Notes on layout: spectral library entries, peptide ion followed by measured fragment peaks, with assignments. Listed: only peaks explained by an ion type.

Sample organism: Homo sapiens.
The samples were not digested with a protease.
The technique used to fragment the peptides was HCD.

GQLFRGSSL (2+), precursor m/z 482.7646
779.441, 100 <y7>
666.356, 60 <y6>
186.088, 55 <b2>
169.061, 26 <b2-NH3>
120.081, 19 <immonium F>
132.102, 18 <y1>
219.133, 10 <y2>
648.350, 10 <y6-H2O>
Confidence: 98%

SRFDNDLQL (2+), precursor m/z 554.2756
735.305, 100 <b6>
848.389, 35 <b7>
242.151, 18 <y2-H2O>
976.457, 14 <b8>
243.133, 13 <y2-NH3>
132.102, 10 <y1>
368.158, 10 <b6++>
948.454, 5 <a8>
718.277, 5 <b6-NH3>
620.284, 5 <b5>
506.233, 5 <b4>
260.162, 4 <y2>
120.081, 4 <immonium F>
Confidence: 99%

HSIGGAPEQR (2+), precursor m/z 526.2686
914.471, 100 <y9>
110.072, 91 <immonium H>
827.439, 77 <y8>
225.098, 71 <b2>
517.262, 71 <precursor-H2O++>
714.352, 65 <y7>
303.177, 29 <y2>
338.183, 14 <b3>
197.104, 13 <a2>
175.119, 10 <y1>
Confidence: 99%

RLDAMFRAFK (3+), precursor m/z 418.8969
120.081, 100 <immonium F>
385.219, 49 <b3>
540.792, 47 <y9-H2O++>
129.102, 41 <y1-H2O>
445.736, 38 <b7++>
456.254, 33 <b4>
130.086, 26 <y1-NH3>
481.257, 20 <b8++>
270.191, 19 <b2>
554.791, 16 <b9++>
668.389, 16 <y5>
261.159, 16 <y4++>
253.166, 13 <b2-NH3>
147.112, 13 <y1>
587.299, 11 <b5>
Confidence: 99%